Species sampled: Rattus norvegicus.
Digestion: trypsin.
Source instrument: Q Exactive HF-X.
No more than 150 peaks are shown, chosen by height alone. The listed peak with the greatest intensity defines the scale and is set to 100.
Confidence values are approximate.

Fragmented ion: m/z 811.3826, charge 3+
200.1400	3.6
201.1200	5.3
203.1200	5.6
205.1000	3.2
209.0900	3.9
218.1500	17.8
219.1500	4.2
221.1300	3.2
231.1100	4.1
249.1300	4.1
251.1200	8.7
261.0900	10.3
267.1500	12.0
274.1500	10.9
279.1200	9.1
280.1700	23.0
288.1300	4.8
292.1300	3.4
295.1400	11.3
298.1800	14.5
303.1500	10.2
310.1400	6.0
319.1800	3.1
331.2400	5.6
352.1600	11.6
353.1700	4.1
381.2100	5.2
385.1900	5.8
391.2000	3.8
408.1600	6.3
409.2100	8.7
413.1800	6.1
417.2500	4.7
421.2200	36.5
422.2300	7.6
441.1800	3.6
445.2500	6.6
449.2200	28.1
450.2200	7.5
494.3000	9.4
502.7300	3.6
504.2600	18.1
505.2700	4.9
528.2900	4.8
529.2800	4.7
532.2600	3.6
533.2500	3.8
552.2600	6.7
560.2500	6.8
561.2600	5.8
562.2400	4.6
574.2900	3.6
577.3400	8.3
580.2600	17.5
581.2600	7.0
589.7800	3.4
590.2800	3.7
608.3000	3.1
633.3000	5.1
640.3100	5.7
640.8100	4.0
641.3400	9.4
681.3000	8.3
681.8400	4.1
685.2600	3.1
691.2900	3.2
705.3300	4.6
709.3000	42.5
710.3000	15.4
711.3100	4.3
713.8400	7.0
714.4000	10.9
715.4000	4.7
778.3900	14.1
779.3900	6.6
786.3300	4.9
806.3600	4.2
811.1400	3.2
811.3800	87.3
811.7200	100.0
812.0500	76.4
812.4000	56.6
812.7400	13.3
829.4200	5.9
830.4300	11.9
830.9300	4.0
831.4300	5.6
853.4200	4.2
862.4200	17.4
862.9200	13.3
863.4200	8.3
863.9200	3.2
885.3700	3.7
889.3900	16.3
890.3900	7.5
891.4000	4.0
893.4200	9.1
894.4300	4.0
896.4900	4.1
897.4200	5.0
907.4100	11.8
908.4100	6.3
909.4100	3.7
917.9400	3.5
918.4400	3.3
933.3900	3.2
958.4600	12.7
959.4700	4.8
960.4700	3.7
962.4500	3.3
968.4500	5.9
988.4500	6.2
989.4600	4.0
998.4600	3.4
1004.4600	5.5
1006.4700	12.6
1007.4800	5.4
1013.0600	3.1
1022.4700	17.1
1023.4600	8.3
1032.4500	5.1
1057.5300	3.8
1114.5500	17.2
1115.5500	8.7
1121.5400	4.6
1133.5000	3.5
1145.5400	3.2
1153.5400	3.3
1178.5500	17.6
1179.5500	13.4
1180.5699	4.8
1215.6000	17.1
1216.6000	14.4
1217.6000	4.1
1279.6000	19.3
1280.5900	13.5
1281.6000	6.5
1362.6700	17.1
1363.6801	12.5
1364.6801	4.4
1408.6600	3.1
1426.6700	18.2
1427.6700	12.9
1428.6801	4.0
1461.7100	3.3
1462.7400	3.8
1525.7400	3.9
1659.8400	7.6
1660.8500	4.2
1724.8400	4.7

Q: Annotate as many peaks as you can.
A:
218.1500	y2
331.2400	y3
494.3000	y4
641.3400	y5
778.3900	y6
893.4200	y7
1022.4700	y8
1121.5400	y9
1178.5500	y10
589.7800	y10²⁺
1279.6000	y11
640.3100	y11²⁺
1426.6700	y12
713.8400	y12²⁺
1525.7400	y13
862.4200	y15²⁺
449.2200	b4
580.2600	b5
709.3000	b6
806.3600	b7
907.4100	b8
1006.4700	b9
1153.5400	b10
200.1400	y2-H2O
201.1200	y2-NH3
577.3400	y5-CH4SO
714.4000	y6-CH4SO
829.4200	y7-CH4SO
958.4600	y8-CH4SO
1004.4600	y8-H2O
502.7300	y8-H2O²⁺
1057.5300	y9-CH4SO
552.2600	y9-H2O²⁺
1114.5500	y10-CH4SO
1215.6000	y11-CH4SO
1362.6700	y12-CH4SO
1408.6600	y12-H2O
681.8400	y12-CH4SO²⁺
705.3300	y12-NH3²⁺
1659.8400	y15-CH4SO
830.4300	y15-CH4SO²⁺
853.4200	y15-H2O²⁺
917.9400	y16-H2O²⁺
562.2400	b5-H2O
691.2900	b6-H2O
889.3900	b8-H2O
988.4500	b9-H2O
274.1500	a3
811.3800	prec³⁺
261.0900	ME internal
408.1600	FME internal
450.2200	b4 iso1
581.2600	b5 iso1
590.2800	y10²⁺ iso1
640.8100	y11²⁺ iso1
710.3000	b6 iso1
711.3100	b6 iso2
715.4000	y6-CH4SO iso1
779.3900	y6 iso1
811.7200	prec³⁺ iso1
812.0500	prec³⁺ iso2
830.9300	y15-CH4SO²⁺ iso1
831.4300	y15-CH4SO²⁺ iso2
862.9200	y15²⁺ iso1
863.4200	y15²⁺ iso2
863.9200	y15²⁺ iso3
890.3900	b8-H2O iso1
891.4000	b8-H2O iso2
894.4300	y7 iso1
908.4100	b8 iso1
909.4100	b8 iso2
918.4400	y16-H2O²⁺ iso1
959.4700	y8-CH4SO iso1
960.4700	y8-CH4SO iso2
989.4600	b9-H2O iso1
1007.4800	b9 iso1
1115.5500	y10-CH4SO iso1
1179.5500	y10 iso1
1216.6000	y11-CH4SO iso1
1217.6000	y11-CH4SO iso2
1363.6801	y12-CH4SO iso1
1364.6801	y12-CH4SO iso2
1427.6700	y12 iso1
1428.6801	y12 iso2
1660.8500	y15-CH4SO iso1

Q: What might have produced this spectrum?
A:
1. PGFFMEPTVFTGVEDHM(+15.99)YLAK [0.99]

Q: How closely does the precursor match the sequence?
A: Calculated m/z: 811.3816; error: +1.3 ppm.

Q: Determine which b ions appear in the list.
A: b4, b5, b6, b7, b8, b9 and b10.

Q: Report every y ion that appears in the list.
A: y2, y3, y4, y5, y6, y7, y8, y9, y10, y11, y12, y13 and y15.